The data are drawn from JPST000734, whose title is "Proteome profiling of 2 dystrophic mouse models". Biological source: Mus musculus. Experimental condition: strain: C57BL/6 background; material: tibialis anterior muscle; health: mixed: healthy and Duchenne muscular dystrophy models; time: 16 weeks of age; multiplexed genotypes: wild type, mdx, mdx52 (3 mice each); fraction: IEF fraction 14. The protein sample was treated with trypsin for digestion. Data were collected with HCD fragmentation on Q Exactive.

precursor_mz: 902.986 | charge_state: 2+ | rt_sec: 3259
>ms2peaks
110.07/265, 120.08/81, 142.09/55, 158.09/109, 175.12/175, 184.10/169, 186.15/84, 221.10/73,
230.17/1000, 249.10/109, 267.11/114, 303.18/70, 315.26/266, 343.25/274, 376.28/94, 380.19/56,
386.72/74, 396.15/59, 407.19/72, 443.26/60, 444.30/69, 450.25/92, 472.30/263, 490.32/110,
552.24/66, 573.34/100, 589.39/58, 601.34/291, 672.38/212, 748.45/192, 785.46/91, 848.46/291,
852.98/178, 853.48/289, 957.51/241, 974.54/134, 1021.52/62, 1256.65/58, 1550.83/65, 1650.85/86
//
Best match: (tmt)-IEEALGDK(succ)AVFAGR
Estimated confidence: fairly high, 90%
Competing matches: none found
Calculated monoisotopic mass: 1803.9570 Da | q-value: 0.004 | Organism: Mus musculus | Order not shown by the fragments: G6-D7, K8-A9, A12-G13
Annotation:
120.08 → imm. F
158.09 → y1-NH3
175.12 → y1
230.17 → intact tag
303.18 → y3
315.26 → a1
343.25 → b1
444.30 → a2
450.25 → y4
472.30 → b2
573.34 → a3
601.34 → b3
672.38 → b4
785.46 → b5
848.46 → y7
957.51 → b7
1256.65 → b9